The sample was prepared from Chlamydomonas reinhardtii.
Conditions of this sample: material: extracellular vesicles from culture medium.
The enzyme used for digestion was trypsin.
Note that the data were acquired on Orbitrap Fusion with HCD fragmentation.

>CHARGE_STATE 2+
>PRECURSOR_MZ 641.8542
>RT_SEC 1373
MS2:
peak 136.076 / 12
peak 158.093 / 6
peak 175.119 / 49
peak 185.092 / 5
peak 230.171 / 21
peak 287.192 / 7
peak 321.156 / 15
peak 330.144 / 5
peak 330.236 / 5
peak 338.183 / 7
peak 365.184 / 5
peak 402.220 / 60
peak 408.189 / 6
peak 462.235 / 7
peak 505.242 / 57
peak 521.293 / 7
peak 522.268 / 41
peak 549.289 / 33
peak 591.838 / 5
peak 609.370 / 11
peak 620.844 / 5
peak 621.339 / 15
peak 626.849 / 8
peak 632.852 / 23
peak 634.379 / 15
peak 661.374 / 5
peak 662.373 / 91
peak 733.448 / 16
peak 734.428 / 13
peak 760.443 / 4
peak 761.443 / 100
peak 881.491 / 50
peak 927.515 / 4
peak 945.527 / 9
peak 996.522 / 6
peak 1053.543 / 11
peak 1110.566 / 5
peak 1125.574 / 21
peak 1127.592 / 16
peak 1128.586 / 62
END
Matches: {"(+229.16)-GDFLVPSYR": 0.99}
PTMs: a TMT 6/10/11-plex tag on the N-terminus; Chemical formula: C57[13C]4H92N13[15N]O16; Mass error: +1.4 ppm; Share of listed intensity explained: 79%; Backbone bonds with an ion: 7 of 8; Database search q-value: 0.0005; Neutral mass: 1281.694 Da; Order not fixed by the main ion series: P6-S7
Marked peaks: 136.076 -> imm Y | 158.093 -> y1-NH3+ | 175.119 -> y1+ | 185.092 -> internal-PS | 230.171 -> whole tag | 287.192 -> b1+ | 321.156 -> y2-NH3+ | 338.183 -> y2+ | 402.220 -> b2+ | 408.189 -> y3-NH3+ | 505.242 -> y4-NH3+ | 521.293 -> a3+ | 522.268 -> y4+ | 549.289 -> b3+ | 621.339 -> y5+ | 632.852 -> p-H2O++ | 634.379 -> a4+ | 662.373 -> b4+ | 733.448 -> a5+ | 734.428 -> y6+ | 761.443 -> b5+ | 881.491 -> y7+ | 927.515 -> b7-H2O+ | 945.527 -> b7+ | 996.522 -> y8+